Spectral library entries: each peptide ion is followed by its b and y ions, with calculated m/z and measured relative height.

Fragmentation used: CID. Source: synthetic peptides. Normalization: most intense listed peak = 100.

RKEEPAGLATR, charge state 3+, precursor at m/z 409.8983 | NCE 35
143.105 2 b2++
175.119 3 y1
230.648 2 y4++
259.158 1 y5++
272.148 6 b4++
276.167 8 y2
285.203 4 b2
320.674 19 b5++
343.203 39 y7++
347.204 59 y3
356.193 100 b6++
384.704 16 b7++
414.246 2 b3
441.246 19 b8++
460.288 17 y4
476.764 3 b9++
517.309 95 y5
527.288 2 b10++
536.293 1 y10++
543.289 36 b4
588.346 19 y6
685.399 11 y7
711.378 3 b6
768.400 3 b7

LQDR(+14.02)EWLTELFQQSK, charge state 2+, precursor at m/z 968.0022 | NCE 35
357.177 2 b3
362.203 11 y3
478.253 1 b7++
490.262 12 y4
490.756 5 y8++
527.294 7 b4
528.777 3 b8++
593.299 15 b9++
637.330 42 y5
649.841 11 b10++
656.336 16 b5
704.859 2 y11++
723.375 6 b11++
750.414 43 y6
787.404 6 b12++
789.917 100 y12++
842.416 28 b6
847.431 19 y13++
851.433 14 b13++
879.457 20 y7
894.949 25 b14++
911.460 10 y14++
955.500 45 b7
980.505 22 y8
1056.547 26 b8
1093.589 14 y9
1185.590 86 b9
1279.668 17 y10
1298.674 85 b10
1408.711 5 y11
1445.742 85 b11
1573.801 53 b12
1693.854 1 y13
1701.859 24 b13
1788.891 6 b14

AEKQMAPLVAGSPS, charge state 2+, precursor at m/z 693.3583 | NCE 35
203.103 14 y2
290.135 3 y3
329.182 3 b3
347.156 5 y4
418.193 33 y5
457.241 3 b4
517.262 10 y6
548.795 1 b11++
588.281 21 b5
592.311 7 b12++
593.318 5 y12++
630.346 2 y7
640.837 6 b13++
659.318 83 b6
727.398 100 y8
756.371 2 b7
798.436 29 y9
869.455 13 b8
929.476 3 y10
968.523 88 b9
1039.560 34 b10
1057.535 4 y11
1096.582 6 b11
1183.614 64 b12
1185.630 4 y12

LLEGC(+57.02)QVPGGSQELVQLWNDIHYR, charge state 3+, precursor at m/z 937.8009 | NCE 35
475.241 2 y3
573.270 1 b5
588.325 2 y4
622.812 1 y9++
701.329 2 b6
800.397 12 b7
817.395 3 y6
857.439 1 y13++
897.450 2 b8
900.955 2 y14++
929.466 1 y15++
957.977 2 y16++
1003.474 3 y7
1006.503 100 y17++
1056.037 13 y18++
1116.558 1 y8
1120.066 5 y19++
1200.082 3 y20++
1228.592 9 y21++
1244.617 2 y9
1293.114 3 y22++

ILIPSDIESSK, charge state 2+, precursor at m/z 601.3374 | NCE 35
227.175 26 b2
340.259 18 b3
431.711 6 y8++
488.253 27 y9++
765.362 1 y7
862.415 100 y8
975.499 20 y9

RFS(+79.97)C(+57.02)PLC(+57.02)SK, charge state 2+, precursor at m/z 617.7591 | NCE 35
234.145 30 y2
254.133 3 y4++
302.660 2 y5++
304.177 57 b2
316.107 6 b4++
364.633 6 b5++
382.675 6 y6++
394.175 51 y3
421.175 3 b6++
466.174 5 y7++
471.175 50 b3
501.190 8 b7++
507.260 13 y4
539.708 19 y8++
544.706 4 b8++
604.312 66 y5
631.206 6 b4
728.259 8 b5
764.343 100 y6
841.343 42 b6
931.341 30 y7
1001.373 25 b7
1078.410 2 y8
1088.405 14 b8

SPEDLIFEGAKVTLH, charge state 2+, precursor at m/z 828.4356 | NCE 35
269.161 4 y2
314.135 3 b3
370.208 8 y3
427.740 2 y8++
429.162 14 b4
469.277 8 y4
501.274 2 y9++
542.246 22 b5
557.816 3 y10++
597.372 13 y5
614.358 8 y11++
643.835 2 b12++
655.330 26 b6
668.409 7 y6
671.872 9 y12++
694.359 2 b13++
725.430 44 y7
736.393 13 y13++
750.901 2 b14++
784.920 13 y14++
802.398 9 b7
854.473 23 y8
931.441 16 b8
988.462 3 b9
1001.541 100 y9
1059.499 11 b10
1114.625 38 y10
1187.594 8 b11
1227.710 11 y11
1286.663 17 b12
1342.737 6 y12
1387.710 12 b13
1471.779 2 y13
1500.794 43 b14

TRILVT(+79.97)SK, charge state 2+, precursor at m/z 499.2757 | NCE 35
147.113 6 y1
234.145 51 y2
242.666 2 b4++
258.156 17 b2
314.159 2 y5++
370.701 3 y6++
371.240 14 b3
382.707 11 b6++
415.159 39 y3
426.223 8 b7++
448.752 10 y7++
484.324 34 b4
514.227 5 y4
583.393 100 b5
627.311 10 y5
740.395 12 y6
764.407 9 b6
851.439 5 b7